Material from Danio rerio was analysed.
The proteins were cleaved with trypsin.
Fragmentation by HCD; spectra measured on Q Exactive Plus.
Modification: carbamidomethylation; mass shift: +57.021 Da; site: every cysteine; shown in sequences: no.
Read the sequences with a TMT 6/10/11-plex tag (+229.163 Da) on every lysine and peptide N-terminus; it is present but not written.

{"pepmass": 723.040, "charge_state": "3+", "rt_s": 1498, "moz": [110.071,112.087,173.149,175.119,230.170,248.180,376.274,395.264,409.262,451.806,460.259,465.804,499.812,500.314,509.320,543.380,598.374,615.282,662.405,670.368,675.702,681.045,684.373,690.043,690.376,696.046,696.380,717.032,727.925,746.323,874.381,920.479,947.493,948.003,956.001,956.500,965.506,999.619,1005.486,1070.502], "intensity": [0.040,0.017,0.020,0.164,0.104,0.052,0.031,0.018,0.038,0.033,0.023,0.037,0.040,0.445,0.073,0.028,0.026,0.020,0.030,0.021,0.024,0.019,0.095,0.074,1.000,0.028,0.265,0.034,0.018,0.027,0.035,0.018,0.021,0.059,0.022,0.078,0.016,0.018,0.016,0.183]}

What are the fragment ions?
175.119: y1 +R, 615.282: y5, 746.323: y6 +M, 874.381: y7 +Q, 1070.502: y9 +PV, 460.259: b2 +TE, 409.262: b3^2+ +K, 465.804: b4^2+ +L, 999.619: b5-H3PO4, 500.314: b5-H3PO4^2+, 598.374: b7-H3PO4^2+, 662.405: b8-H3PO4^2+, 727.925: b9-H3PO4^2+, 948.003: b13-H3PO4^2+, 690.376: precursor-H3PO4^3+, 717.032: precursor-H2O^3+, 110.071: immonium H, 112.087: immonium R-NH3, 230.170: tag ion

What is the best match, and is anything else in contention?
TEKLS[+79.9663]PVQMHTSDR
Probability: 99%
Not ruled out: nothing close

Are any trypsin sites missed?
The count is 1, after K3.

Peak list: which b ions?
b2, b3 and b4.

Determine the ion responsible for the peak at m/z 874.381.
m/z 874.381, ion y7, the last 7 residues (QMHTSDR), charge 1+.